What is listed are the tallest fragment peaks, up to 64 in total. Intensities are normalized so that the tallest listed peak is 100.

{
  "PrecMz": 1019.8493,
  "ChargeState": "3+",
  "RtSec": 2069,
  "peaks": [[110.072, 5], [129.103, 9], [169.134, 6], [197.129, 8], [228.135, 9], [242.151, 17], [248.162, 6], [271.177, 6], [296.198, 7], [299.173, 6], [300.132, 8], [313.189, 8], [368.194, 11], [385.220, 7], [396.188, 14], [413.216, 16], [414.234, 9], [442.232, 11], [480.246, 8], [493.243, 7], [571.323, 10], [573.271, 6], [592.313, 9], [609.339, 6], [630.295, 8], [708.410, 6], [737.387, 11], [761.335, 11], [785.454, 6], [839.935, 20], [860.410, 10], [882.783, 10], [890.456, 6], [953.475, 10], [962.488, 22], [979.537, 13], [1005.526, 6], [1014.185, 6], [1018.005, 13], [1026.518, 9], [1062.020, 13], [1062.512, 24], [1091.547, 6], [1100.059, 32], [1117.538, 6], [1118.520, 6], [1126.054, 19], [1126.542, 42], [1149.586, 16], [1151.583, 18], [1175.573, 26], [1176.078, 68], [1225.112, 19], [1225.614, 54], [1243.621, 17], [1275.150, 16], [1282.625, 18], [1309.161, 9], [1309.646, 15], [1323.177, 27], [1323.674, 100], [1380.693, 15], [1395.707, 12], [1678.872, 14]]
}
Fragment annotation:
y12^2	737.39
y18^2	1062.02
y19^2	1126.05
y20^2	1175.57
y21^2	1225.11
y23^2	1323.18
b3	228.14
b4	299.17
b5	413.22
b7	609.34
b8	708.41
y2-17	271.18
y19-17^2	1117.54
b5-17	396.19
b6-17	493.24
b7-17	592.31
a5	385.22
p-17^3	1014.19
int PVV	296.20
int GGAN	300.13
int VVQS	414.23
y20^2 13C	1176.08
y21^2 13C	1225.61
Proposed peptide: IGGANPVVVQSMTNTDTRDVEQTVEQIR
Chance of being right: 0.90
Modified residues: none
Monoisotopic mass: 3056.5197 Da
Explained intensity: 37%
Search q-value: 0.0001
Protein: 4-hydroxy-3-methylbut-2-en-1-yl diphosphate synthase (flavodoxin) (ispG, Q72CD9)
Observed mass: 3056.526 Da

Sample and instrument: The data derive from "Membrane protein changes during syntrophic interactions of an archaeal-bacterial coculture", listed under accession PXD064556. Organisms in this study: Nitratidesulfovibrio vulgaris str. Hildenborough and Methanococcus maripaludis S2. Recorded for this sample: material: whole cells; medium: CCMA medium, anaerobic, 37 °C; time: stationary phase. For digestion, trypsin was used. Recorded with HCD fragmentation (instrument: Orbitrap Exploris 480).